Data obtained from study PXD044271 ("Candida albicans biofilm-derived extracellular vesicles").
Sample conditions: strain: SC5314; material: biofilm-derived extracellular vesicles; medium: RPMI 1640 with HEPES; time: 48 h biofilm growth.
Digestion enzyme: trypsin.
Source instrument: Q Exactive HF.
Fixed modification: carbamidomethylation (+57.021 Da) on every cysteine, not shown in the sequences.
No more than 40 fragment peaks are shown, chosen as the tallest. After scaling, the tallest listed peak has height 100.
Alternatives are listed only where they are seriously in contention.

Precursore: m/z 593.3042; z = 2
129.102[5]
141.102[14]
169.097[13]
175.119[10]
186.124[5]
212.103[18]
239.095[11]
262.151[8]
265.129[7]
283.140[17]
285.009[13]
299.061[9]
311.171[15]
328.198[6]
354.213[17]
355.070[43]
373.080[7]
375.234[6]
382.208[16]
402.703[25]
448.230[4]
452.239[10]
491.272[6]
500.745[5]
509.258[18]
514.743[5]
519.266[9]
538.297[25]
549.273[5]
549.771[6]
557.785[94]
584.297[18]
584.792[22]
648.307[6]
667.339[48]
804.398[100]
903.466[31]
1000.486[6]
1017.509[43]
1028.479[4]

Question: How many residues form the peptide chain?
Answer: 10 residues long.

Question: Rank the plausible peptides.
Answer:
  APNVHEYLSR (prob. 99%)

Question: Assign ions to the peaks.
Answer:
- 141.102: a2
- 169.097: b2
- 175.119: y1
- 212.103: int. PN
- 262.151: y2
- 265.129: b3-H2O
- 283.140: b3
- 311.171: int. PNV
- 354.213: a4
- 375.234: y3
- 382.208: b4
- 402.703: y6 2+
- 448.230: int. PNVH
- 452.239: y7 2+
- 491.272: a5
- 500.745: y8-NH3 2+
- 509.258: y8 2+
- 519.266: b5
- 538.297: y4
- 549.273: y9-NH3 2+
- 549.771: y9-NH3 2+ 13C
- 557.785: y9 2+
- 584.297: parent-H2O 2+
- 584.792: parent-NH3 2+
- 648.307: b6
- 667.339: y5
- 804.398: y6
- 903.466: y7
- 1000.486: y8-NH3
- 1017.509: y8

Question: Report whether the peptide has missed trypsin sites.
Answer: None present.

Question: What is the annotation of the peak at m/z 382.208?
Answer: Peak m/z 382.208 -> b4: the first 4 residues (APNV), charge 1+.

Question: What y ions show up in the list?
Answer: y1, y2, y3, y4, y5, y6, y7, y8 and y9.